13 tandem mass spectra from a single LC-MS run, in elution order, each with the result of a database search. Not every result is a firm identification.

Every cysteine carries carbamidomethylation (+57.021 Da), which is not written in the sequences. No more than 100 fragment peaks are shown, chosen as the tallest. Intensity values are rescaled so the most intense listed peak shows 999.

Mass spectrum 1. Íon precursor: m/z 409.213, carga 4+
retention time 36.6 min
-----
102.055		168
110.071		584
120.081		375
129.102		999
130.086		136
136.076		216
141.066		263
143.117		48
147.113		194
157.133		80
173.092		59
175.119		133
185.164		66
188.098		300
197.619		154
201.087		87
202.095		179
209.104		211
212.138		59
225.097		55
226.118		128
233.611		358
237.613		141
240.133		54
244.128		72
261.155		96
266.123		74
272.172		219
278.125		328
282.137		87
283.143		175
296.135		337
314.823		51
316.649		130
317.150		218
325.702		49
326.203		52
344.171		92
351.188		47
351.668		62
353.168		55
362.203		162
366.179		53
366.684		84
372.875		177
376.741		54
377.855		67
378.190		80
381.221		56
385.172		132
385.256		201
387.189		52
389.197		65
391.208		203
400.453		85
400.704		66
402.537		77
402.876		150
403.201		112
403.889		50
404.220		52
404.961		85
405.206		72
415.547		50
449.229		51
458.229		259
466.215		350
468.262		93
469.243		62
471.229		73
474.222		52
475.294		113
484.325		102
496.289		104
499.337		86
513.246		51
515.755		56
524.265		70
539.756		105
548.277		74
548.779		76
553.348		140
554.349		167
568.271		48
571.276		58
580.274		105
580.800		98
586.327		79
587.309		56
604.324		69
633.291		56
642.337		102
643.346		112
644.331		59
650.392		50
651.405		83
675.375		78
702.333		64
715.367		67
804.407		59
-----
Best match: HQHALDKEAELTNK
Reliability: 0.99
Elemental formula: C69H112N22O24
Explained intensity: 33%
Bonds covered: 12 of 13
Fragment annotation: 129.102 = y1-H2O | 110.071 = imm H | 147.113 = y1 | 202.095 = b3++ | 102.055 = imm E | 362.203 = y3 | 237.613 = b4++ | 130.086 = y1-NH3 | 385.172 = b3-H2O | 475.294 = y4 | 580.274 = b10++ | 261.155 = y2 | 344.171 = b9+++ | 404.961 = prec-NH3++++ | 586.327 = y5-H2O | 675.375 = y6 | 266.123 = b2 | 471.229 = b8-H2O++ | 244.128 = y2-NH3 | 524.265 = y9++ | 604.324 = y5 | 702.333 = b6 | 351.668 = b6++ | 173.092 = y3-NH3++ | 804.407 = y7 | 571.276 = b10-H2O++ | 587.309 = b5 | 515.755 = b9++ | 474.222 = b4 | 387.189 = b10+++

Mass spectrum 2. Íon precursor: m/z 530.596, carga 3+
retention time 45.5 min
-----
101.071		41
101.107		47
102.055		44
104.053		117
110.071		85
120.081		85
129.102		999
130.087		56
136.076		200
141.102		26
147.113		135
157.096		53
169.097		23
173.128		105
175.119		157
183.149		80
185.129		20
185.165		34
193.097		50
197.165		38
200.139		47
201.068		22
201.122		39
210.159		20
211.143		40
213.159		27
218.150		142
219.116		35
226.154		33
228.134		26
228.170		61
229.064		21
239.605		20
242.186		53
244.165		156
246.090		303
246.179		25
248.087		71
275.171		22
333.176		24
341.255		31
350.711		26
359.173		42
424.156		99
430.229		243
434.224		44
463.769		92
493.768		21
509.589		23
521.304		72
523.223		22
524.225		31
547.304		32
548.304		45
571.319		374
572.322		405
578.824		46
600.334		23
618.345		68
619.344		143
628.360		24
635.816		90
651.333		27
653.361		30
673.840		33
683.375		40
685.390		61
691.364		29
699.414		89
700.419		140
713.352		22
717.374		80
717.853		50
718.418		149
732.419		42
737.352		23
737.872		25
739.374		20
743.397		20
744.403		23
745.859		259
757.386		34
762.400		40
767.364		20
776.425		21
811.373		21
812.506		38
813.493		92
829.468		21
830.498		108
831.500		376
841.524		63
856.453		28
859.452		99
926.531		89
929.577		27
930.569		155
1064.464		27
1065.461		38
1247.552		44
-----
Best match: VGYNDDPTKENLPK
Reliability: 0.99
Elemental formula: C69H108N18O25
Explained intensity: 29%
Bonds covered: 7 of 13
Fragment annotation: 129.102 = a2 | 745.859 = y13++ | 136.076 = imm Y | 244.165 = y2 | 147.113 = y1 | 463.769 = y8++ | 635.816 = y11++ | 926.531 = y8 | 130.087 = y1-NH3 | 157.096 = b2 | 101.107 = imm K | 102.055 = imm E | 683.375 = internal-PTKENL | 226.154 = y2-H2O | 737.352 = y13-NH3++ | 600.334 = y5
Probable second peptide in the scan: KVIVAITDAK, 2+, precursor 529.33. Ions: 218.150 = y2 | 228.170 = b2 | 333.176 = y3 | 341.255 = b3 | 434.224 = y4 | 547.304 = y5 | 618.345 = y6 | 830.498 = y8

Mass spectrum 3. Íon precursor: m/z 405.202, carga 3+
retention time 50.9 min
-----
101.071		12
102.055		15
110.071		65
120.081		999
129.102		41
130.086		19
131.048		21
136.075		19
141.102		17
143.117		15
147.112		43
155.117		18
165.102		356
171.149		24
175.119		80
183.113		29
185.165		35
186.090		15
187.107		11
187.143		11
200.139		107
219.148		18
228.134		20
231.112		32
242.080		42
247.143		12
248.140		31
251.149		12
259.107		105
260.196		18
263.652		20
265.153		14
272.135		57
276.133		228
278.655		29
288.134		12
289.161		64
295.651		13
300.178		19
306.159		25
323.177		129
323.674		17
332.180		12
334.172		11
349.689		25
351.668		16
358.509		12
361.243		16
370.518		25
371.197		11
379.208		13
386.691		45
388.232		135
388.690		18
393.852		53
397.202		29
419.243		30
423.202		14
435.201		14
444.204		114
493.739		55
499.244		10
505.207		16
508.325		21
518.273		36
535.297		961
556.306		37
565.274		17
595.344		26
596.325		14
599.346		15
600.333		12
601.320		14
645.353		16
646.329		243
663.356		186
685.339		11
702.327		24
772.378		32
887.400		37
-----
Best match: NLVDSEHLMR
Reliability: 0.90
Elemental formula: C50H84N16O17S
Explained intensity: 14%
Bonds covered: 8 of 9
Fragment annotation: 444.204 = y7++ | 200.139 = a2 | 175.119 = y1 | 110.071 = imm H | 493.739 = y8++ | 386.691 = y6++ | 556.306 = y4 | 887.400 = y7 | 772.378 = y6 | 419.243 = y3 | 278.655 = y4++ | 306.159 = y2 | 228.134 = b2 | 102.055 = imm E | 435.201 = y7-H2O++ | 685.339 = y5 | 334.172 = y5-H2O++

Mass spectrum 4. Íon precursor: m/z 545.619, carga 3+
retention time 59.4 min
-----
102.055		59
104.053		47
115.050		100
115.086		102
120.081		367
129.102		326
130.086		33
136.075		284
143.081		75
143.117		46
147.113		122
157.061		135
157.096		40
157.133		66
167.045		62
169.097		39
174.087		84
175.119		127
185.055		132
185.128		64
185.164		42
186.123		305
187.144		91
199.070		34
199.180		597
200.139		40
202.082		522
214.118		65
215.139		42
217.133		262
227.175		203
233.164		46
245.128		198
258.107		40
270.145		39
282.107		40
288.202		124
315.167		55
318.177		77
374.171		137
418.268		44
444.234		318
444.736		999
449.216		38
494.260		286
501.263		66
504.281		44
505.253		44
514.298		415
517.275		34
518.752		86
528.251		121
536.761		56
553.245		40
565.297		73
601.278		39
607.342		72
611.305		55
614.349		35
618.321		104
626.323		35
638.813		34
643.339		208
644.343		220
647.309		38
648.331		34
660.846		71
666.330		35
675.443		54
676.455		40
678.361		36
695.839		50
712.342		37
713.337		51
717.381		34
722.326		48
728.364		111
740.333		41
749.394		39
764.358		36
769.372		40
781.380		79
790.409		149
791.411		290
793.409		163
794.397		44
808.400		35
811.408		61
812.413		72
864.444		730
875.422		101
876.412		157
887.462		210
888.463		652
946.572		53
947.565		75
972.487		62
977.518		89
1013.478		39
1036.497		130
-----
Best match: SNIVGKPMAALMM(ox)QK
Reliability: 0.55
Other contenders: SNIVGKPMAALM(ox)MQK (prob. 0.35)
Fragment annotation (top candidate): 202.082 = b2 | 129.102 = y1-H2O | 185.055 = b2-NH3 | 1036.497 = y9 | 147.113 = y1 | 518.752 = y9++ | 174.087 = a2 | 660.846 = y12++ | 315.167 = b3 | 611.305 = y11++ | 104.053 = imm M | 553.245 = y4 | 666.330 = y5 | 808.400 = y7 | 717.381 = y13++ | 130.086 = y1-NH3
Probable second peptide in the scan: SNPFEPEIR, 2+, precursor 544.77. Ions: 175.119 = y1 | 288.202 = y2 | 514.298 = y4 | 643.339 = y5 | 790.409 = y6 | 887.462 = y7

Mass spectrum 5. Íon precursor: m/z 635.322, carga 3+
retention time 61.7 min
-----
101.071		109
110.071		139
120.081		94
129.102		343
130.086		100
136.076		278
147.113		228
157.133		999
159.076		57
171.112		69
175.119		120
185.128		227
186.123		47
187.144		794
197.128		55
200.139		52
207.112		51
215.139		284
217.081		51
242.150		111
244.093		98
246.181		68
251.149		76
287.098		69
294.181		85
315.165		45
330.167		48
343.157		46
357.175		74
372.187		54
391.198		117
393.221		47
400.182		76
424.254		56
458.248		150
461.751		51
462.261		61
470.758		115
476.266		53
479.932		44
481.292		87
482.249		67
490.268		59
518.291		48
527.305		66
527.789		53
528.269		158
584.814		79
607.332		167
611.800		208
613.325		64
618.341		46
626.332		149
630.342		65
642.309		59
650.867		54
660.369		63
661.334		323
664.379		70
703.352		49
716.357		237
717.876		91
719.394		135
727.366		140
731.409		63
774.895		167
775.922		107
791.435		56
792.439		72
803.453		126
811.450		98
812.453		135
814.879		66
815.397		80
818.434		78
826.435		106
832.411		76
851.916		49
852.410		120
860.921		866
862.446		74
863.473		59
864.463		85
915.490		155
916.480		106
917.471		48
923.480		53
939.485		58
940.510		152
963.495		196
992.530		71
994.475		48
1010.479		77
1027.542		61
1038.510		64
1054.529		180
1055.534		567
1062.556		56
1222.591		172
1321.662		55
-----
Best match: AIGNNLVCVHVNHGLMR
Reliability: 0.90
Elemental formula: C80H134N28O22S2
Explained intensity: 27%
Bonds covered: 13 of 16
Fragment annotation: 157.133 = a2 | 661.334 = y11++ | 185.128 = b2 | 611.800 = y10++ | 963.495 = y8 | 1222.591 = y10 | 774.895 = y13++ | 727.366 = y6 | 110.071 = imm H | 175.119 = y1 | 242.150 = b3 | 826.435 = y7 | 717.876 = y12++ | 664.379 = b7-H2O | 482.249 = y8++ | 613.325 = y5 | 1062.556 = y9 | 1321.662 = y11 | 923.480 = b9-H2O | 476.266 = y4 | 851.916 = y15-NH3++

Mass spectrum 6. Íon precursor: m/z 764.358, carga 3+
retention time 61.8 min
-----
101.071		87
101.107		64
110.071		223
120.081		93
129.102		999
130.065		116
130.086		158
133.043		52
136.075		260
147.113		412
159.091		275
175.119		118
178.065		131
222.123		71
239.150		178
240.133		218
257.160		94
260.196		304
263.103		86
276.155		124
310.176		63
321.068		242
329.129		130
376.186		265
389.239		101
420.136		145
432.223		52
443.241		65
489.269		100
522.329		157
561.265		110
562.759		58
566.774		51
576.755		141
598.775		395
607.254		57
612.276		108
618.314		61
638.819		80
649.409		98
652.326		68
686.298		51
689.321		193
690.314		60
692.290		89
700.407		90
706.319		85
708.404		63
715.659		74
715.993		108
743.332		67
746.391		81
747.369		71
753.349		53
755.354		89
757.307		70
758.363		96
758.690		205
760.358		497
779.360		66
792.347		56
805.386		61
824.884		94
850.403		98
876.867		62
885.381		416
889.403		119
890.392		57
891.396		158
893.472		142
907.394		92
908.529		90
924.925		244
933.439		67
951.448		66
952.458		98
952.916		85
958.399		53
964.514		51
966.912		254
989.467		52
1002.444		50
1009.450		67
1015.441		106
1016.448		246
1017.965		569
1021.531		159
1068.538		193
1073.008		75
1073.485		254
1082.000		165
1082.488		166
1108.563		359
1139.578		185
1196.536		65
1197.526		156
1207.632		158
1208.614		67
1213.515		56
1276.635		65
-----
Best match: KQWAEENEHACSLADYVIK
Reliability: 0.90
Elemental formula: C100H151N27O33S
Explained intensity: 57%
Bonds covered: 15 of 18
Fragment annotation: 129.102 = y1-H2O | 1017.965 = y17++ | 760.358 = y13++ | 885.381 = b15++ | 147.113 = y1 | 260.196 = y2 | 159.091 = imm W | 136.075 = imm Y | 1073.485 = y18-NH3++ | 966.912 = b16++ | 1016.448 = b17++ | 924.925 = y16++ | 110.071 = imm H | 240.133 = b2-NH3 | 758.690 = prec-NH3+++ | 1068.538 = y9 | 1139.578 = y10 | 239.150 = b2-H2O | 1082.000 = y18++ | 130.086 = y1-NH3 | 522.329 = y4 | 576.755 = b9++ | 889.403 = y15++ | 612.276 = b10++ | 1015.441 = b8 | 758.363 = prec-H2O+++ | 257.160 = b2 | 824.884 = y14++ | 120.081 = b2-H2O++ | 692.290 = b11++ | 101.071 = imm Q | 638.819 = y11++ | 222.123 = b3++ | 1009.450 = y17-NH3++ | 443.241 = b3 | 1276.635 = y11 | 101.107 = a1 | 310.176 = y5-H2O++ | 876.867 = b15-NH3++ | 792.347 = b13++ | 958.399 = b16-NH3++ | 133.043 = imm C(cam)
Probable second peptide in the scan: IGEVHDGAATMDWM(ox)AQEQER, 3+, precursor 764.00. Ions: 175.119 = y1 | 432.223 = y3 | 561.265 = y4 | 689.321 = y5 | 850.403 = b9 | 907.394 = y7 | 951.448 = b10 | 1082.488 = b11 | 1197.526 = b12

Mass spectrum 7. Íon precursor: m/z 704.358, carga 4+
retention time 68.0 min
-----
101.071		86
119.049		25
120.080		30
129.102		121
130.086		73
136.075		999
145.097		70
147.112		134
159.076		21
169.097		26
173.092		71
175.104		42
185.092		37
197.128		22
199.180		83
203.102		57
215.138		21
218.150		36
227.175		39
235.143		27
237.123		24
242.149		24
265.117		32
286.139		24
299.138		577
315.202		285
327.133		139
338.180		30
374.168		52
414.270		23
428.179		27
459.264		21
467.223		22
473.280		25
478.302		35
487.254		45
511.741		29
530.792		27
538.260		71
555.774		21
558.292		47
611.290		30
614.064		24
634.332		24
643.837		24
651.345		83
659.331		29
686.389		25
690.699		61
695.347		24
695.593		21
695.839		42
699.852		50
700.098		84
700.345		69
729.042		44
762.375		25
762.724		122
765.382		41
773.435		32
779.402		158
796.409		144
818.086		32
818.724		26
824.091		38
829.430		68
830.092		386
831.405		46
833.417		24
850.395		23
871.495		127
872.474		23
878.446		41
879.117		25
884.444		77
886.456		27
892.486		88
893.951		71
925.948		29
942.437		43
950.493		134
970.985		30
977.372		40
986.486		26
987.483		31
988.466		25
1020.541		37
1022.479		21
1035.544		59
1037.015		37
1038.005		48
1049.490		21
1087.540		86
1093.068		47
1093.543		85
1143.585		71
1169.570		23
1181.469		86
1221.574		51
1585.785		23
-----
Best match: YYTTTDGILEKENPEDREFVVPAK
Reliability: 0.90
Elemental formula: C126H192N30O43
Explained intensity: 63%
Bonds covered: 17 of 23
Fragment annotation: 136.075 = imm Y | 299.138 = a2 | 830.092 = y22+++ | 315.202 = y3 | 796.409 = y21+++ | 327.133 = b2 | 147.112 = y1 | 950.493 = y16++ | 762.724 = y20+++ | 129.102 = y1-H2O | 700.098 = prec-NH3++++ | 199.180 = internal-IL-CO | 884.444 = y23+++ | 130.086 = y1-NH3 | 1143.585 = y20++ | 893.951 = y15++ | 700.345 = prec-NH3++++ isotope | 829.430 = y14++ | 690.699 = y18+++ | 1035.544 = y18++ | 203.102 = internal-TT | 699.852 = prec-H2O++++ | 1093.068 = y19++ | 729.042 = y19+++ | 765.382 = y13++ | 227.175 = internal-IL | 185.092 = internal-TT-H2O | 218.150 = y2 | 265.117 = internal-YT | 120.080 = imm F | 428.179 = b3 | 530.792 = y9++ | 169.097 = internal-PA | 473.280 = y8++ | 643.837 = y11++ | 286.139 = internal-DGI | 237.123 = internal-YT-CO | 414.270 = y4 | 197.128 = internal-VP
Probable second peptide in the scan: TALDKSYQDAQIQLAEYR, 3+, precursor 705.02. Ions: 173.092 = b2 | 338.180 = y2 | 467.223 = y3 | 538.260 = y4 | 651.345 = y5 | 779.402 = y6 | 892.486 = y7 | 1020.541 = y8 | 1022.479 = b9 | 1221.574 = b11

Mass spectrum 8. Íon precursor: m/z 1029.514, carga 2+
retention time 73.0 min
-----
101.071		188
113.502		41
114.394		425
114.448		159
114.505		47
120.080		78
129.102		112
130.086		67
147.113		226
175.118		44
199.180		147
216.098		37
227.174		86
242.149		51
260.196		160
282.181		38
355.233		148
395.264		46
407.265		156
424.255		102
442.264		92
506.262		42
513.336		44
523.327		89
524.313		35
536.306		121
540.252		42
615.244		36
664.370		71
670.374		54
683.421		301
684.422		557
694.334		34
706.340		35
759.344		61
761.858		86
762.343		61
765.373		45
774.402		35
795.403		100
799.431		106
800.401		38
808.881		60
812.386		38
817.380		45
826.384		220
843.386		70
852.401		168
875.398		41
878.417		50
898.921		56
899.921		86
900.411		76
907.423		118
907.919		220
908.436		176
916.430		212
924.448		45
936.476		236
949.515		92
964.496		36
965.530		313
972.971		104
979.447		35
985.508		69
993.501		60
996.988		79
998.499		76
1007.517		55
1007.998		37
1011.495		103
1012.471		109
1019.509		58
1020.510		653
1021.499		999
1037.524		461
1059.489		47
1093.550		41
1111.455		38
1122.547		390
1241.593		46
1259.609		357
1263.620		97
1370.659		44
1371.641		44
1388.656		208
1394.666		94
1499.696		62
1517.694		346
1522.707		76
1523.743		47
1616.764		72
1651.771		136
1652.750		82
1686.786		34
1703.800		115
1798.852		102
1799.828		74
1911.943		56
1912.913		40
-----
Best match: LLQSVEEHTPEMQEFIK
Reliability: 0.99
Elemental formula: C91H144N22O30S
Explained intensity: 67%
Bonds covered: 16 of 16
Fragment annotation: 1021.499 = y8 | 1020.510 = prec-H2O++ | 1037.524 = b9 | 1122.547 = y9 | 1259.609 = y10 | 1517.694 = y12 | 936.476 = b8 | 147.113 = y1 | 907.919 = y15-NH3++ | 826.384 = b14++ | 916.430 = y15++ | 1388.656 = y11 | 101.071 = imm Q | 852.401 = y14++ | 260.196 = y2 | 407.265 = y3 | 355.233 = b3 | 199.180 = a2 | 1651.771 = b14 | 536.306 = y4 | 907.423 = y7-NH3 | 1703.800 = y14 | 129.102 = y1-H2O | 972.971 = y16++ | 424.255 = b4-H2O | 1798.852 = b15 | 795.403 = y6 | 1263.620 = b11 | 1394.666 = b12 | 442.264 = b4 | 523.327 = b5-H2O | 227.174 = b2 | 899.921 = b15++ | 761.858 = b13++ | 120.080 = imm F | 1522.707 = b13 | 1616.764 = y13 | 664.370 = y5 | 843.386 = y14-H2O++ | 130.086 = y1-NH3 | 1499.696 = y12-H2O | 759.344 = y12++ | 808.881 = y13++ | 1019.509 = b9-H2O | 670.374 = b6 | 242.149 = internal-LQ | 1241.593 = y10-H2O | 924.448 = y7 | 817.380 = b14-H2O++ | 1371.641 = y11-NH3 | 216.098 = internal-QS | 615.244 = internal-PEMQE | 524.313 = b5-NH3 | 1686.786 = y14-NH3

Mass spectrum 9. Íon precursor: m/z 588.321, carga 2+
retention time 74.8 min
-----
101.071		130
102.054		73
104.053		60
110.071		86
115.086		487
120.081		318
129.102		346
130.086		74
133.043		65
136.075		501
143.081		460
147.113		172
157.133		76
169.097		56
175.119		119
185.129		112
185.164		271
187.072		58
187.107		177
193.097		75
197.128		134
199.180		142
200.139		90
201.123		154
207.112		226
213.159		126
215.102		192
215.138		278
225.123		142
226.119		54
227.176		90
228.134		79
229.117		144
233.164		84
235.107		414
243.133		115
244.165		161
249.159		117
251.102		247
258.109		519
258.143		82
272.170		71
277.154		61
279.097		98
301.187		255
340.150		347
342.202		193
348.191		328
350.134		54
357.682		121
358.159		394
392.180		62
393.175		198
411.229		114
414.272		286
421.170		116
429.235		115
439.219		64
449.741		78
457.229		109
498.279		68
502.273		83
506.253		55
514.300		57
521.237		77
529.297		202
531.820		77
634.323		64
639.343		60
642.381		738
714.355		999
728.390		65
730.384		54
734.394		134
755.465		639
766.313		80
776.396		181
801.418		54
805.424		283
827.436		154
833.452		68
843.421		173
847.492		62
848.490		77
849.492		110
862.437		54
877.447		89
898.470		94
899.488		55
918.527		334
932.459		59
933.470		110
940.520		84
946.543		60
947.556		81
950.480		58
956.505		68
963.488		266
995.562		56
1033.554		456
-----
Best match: AADYIIDIGPK
Reliability: 0.99
Elemental formula: C54H86N12O17
Explained intensity: 37%
Bonds covered: 9 of 10
Fragment annotation: 642.381 = y6 | 755.465 = y7 | 258.109 = b3 | 136.075 = imm Y | 115.086 = a2 | 143.081 = b2 | 1033.554 = y9 | 129.102 = y1-H2O | 918.527 = y8 | 414.272 = y4 | 301.187 = y3 | 529.297 = y5 | 393.175 = a4 | 342.202 = internal-IID | 147.113 = y1 | 244.165 = y2 | 421.170 = b4 | 130.086 = y1-NH3 | 392.180 = internal-DYI | 350.134 = internal-ADY

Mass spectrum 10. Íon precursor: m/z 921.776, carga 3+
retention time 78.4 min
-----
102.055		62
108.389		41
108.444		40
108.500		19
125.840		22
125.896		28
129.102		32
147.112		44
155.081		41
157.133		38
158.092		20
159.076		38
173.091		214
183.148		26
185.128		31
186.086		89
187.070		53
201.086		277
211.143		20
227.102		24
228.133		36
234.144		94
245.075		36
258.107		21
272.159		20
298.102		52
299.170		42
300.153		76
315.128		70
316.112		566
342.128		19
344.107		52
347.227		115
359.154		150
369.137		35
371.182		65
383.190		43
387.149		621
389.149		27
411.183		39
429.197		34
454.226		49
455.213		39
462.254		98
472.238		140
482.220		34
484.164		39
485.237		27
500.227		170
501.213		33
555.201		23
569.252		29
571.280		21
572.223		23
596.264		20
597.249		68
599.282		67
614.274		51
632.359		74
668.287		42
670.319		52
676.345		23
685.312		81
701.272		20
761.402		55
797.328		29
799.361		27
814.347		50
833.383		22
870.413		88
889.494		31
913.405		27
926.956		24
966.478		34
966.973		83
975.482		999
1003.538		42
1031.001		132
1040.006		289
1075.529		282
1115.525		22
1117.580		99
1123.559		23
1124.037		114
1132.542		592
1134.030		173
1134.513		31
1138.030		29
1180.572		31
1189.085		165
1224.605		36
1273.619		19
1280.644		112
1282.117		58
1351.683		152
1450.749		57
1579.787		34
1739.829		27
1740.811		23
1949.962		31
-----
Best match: AEDAINAEPLCEVAYNNKEGIDLSK
Reliability: 0.99
Elemental formula: C117H187N31O44S
Explained intensity: 83%
Bonds covered: 22 of 24
Fragment annotation: 975.482 = y17++ | 387.149 = b4 | 1132.542 = y20++ | 316.112 = b3 | 1040.006 = y18++ | 1075.529 = y19++ | 201.086 = b2 | 173.091 = a2 | 1189.085 = y21++ | 1351.683 = y12 | 359.154 = a4 | 1031.001 = y18-H2O++ | 347.227 = y3 | 1124.037 = y20-NH3++ | 1280.644 = y11 | 1117.580 = y10 | 462.254 = y4 | 234.144 = y2 | 186.086 = internal-NA | 870.413 = y15++ | 966.973 = y17-NH3++ | 685.312 = b7 | 300.153 = internal-DAI | 632.359 = y6 | 315.128 = internal-NAE | 597.249 = b6-NH3 | 599.282 = internal-PLCEV | 102.055 = imm E | 1282.117 = y23++ | 1450.749 = y13 | 761.402 = y7 | 187.070 = internal-DA | 670.319 = internal-PLCEVA | 298.102 = b3-H2O | 614.274 = b6 | 814.347 = b8 | 147.112 = y1 | 668.287 = b7-NH3 | 1003.538 = y9 | 299.170 = internal-AIN | 159.076 = internal-DA-CO | 157.133 = internal-AI-CO | 1224.605 = y22++ | 228.133 = internal-IN | 245.075 = internal-ED | 369.137 = b4-H2O | 482.220 = b5-H2O | 429.197 = internal-EDAI | 1579.787 = y14 | 966.478 = y17-H2O++ | 129.102 = y1-H2O | 185.128 = internal-AI | 1949.962 = y17 | 1180.572 = y21-NH3++ | 889.494 = y8 | 797.328 = b8-NH3 | 389.149 = internal-CEV | 1739.829 = y15 | 183.148 = internal-PL-CO | 926.956 = y16++ | 227.102 = internal-EP | 676.345 = y12++ | 211.143 = internal-PL | 596.264 = b6-H2O | 158.092 = internal-NA-CO

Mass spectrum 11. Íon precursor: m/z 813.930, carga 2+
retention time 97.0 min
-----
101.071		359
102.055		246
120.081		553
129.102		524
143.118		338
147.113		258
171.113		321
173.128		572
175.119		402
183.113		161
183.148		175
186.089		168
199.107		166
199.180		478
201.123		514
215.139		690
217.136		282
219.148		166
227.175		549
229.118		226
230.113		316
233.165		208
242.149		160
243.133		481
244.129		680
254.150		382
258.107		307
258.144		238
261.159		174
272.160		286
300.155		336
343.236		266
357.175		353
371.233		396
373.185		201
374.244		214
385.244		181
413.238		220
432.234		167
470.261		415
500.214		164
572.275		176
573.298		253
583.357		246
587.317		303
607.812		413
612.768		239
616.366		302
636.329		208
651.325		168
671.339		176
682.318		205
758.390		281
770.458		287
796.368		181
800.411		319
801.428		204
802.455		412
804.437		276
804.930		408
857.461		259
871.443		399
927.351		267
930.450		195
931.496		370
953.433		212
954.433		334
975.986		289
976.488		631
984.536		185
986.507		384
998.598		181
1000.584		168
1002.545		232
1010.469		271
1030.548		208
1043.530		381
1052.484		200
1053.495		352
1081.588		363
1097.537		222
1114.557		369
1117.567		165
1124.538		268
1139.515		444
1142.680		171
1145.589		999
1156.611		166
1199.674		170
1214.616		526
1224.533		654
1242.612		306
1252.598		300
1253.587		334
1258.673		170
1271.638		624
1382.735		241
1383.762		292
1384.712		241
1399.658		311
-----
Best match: EILGPDAESVALAWR
Reliability: 0.99
Elemental formula: C73H115N19O23
Explained intensity: 22%
Bonds covered: 10 of 14
Fragment annotation: 215.139 = a2 | 1271.638 = y12 | 1214.616 = y11 | 243.133 = b2 | 607.812 = y11++ | 802.455 = y7 | 804.930 = prec-H2O++ | 175.119 = y1 | 931.496 = y8 | 616.366 = y5 | 102.055 = a1 | 1384.712 = y13 | 258.144 = internal-SVA | 1002.545 = y9 | 413.238 = b4 | 636.329 = y12++ | 984.536 = y9-H2O | 385.244 = a4 | 432.234 = y3 | 1117.567 = y10

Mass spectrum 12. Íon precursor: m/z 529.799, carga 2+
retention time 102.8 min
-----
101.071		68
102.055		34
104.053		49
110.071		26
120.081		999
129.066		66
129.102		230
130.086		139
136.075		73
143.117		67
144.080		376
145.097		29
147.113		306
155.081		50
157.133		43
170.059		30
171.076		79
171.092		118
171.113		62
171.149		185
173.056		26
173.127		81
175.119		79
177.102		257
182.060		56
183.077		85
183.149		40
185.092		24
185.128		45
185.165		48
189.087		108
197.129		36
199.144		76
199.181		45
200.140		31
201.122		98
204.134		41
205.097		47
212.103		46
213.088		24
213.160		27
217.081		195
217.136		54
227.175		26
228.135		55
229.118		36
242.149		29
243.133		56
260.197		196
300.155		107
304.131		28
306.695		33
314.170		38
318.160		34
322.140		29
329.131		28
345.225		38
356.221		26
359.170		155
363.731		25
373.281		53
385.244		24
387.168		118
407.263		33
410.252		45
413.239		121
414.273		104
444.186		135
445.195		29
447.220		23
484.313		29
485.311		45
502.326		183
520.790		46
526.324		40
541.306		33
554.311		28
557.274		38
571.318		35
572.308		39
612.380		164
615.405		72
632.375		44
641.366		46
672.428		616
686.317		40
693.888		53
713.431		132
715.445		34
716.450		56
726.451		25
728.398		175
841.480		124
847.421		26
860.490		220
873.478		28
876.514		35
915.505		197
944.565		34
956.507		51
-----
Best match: (pyro)-QAGFGIEIIK
Reliability: 0.99
Elemental formula: C50H79N11O14
Explained intensity: 45%
Bonds covered: 8 of 9
Fragment annotation: 120.081 = imm F | 672.428 = y6 | 147.113 = y1 | 129.102 = y1-H2O | 260.197 = y2 | 502.326 = y4 | 359.170 = a4 | 130.086 = y1-NH3 | 444.186 = b5 | 413.239 = internal-GIEI | 387.168 = b4 | 300.155 = internal-GIE | 183.077 = b2 | 615.405 = y5 | 101.071 = imm Q | 373.281 = y3 | 155.081 = a2 | 212.103 = a3 | 520.790 = prec-H2O++ | 410.252 = y7++ | 686.317 = b7 | 557.274 = b6 | 876.514 = y8 | 102.055 = imm E | 484.313 = y4-H2O | 356.221 = internal-IEI
Probable second peptide in the scan: TDLSSFFLK, 2+, precursor 529.28. Ions: 217.081 = b2 | 407.263 = y3 | 641.366 = y5 | 728.398 = y6 | 841.480 = y7 | 956.507 = y8

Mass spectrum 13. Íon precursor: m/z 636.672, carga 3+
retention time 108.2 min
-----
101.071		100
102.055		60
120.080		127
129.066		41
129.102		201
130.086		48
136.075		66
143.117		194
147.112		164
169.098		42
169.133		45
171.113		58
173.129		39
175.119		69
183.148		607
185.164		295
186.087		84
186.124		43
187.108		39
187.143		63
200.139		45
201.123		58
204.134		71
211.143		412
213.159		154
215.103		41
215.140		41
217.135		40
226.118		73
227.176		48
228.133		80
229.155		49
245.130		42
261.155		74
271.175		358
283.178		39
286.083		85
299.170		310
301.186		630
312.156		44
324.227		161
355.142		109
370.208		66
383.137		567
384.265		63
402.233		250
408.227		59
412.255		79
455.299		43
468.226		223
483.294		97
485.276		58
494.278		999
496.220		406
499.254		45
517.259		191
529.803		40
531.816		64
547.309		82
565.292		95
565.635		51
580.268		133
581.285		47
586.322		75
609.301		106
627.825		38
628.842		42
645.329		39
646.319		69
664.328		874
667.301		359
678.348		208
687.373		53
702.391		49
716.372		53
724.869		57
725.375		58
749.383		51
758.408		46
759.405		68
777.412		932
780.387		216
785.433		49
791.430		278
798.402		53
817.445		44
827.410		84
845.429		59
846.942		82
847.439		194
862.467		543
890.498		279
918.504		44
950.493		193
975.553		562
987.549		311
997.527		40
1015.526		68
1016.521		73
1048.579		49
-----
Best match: VISDLTESIGLLSGDFNK
Reliability: 0.90
Elemental formula: C84H138N20O30
Explained intensity: 16%
Bonds covered: 10 of 17
Fragment annotation: 667.301 = y6 | 185.164 = a2 | 780.387 = y7 | 129.102 = y1-H2O | 950.493 = y9 | 147.112 = y1 | 213.159 = b2 | 580.268 = y5 | 120.080 = imm F | 827.410 = b8-H2O | 261.155 = y2 | 1016.521 = b10 isotope | 1015.526 = b10 | 102.055 = imm E | 408.227 = y3 | 845.429 = b8 | 130.086 = y1-NH3 | 997.527 = b10-H2O
Probable second peptide in the scan: AGGIIAIMSELAK, 2+, precursor 637.36. Ions: 129.066 = b2 | 186.087 = b3 | 299.170 = b4 | 412.255 = b5 | 483.294 = b6 | 547.309 = y5 | 678.348 = y6 | 791.430 = y7 | 862.467 = y8 | 975.553 = y9

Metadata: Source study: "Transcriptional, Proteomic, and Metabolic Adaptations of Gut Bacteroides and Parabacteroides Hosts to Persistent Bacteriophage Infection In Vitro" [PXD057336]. Enzymatic digestion was performed using trypsin. Which instrument and fragmentation? Orbitrap Exploris 480 and HCD.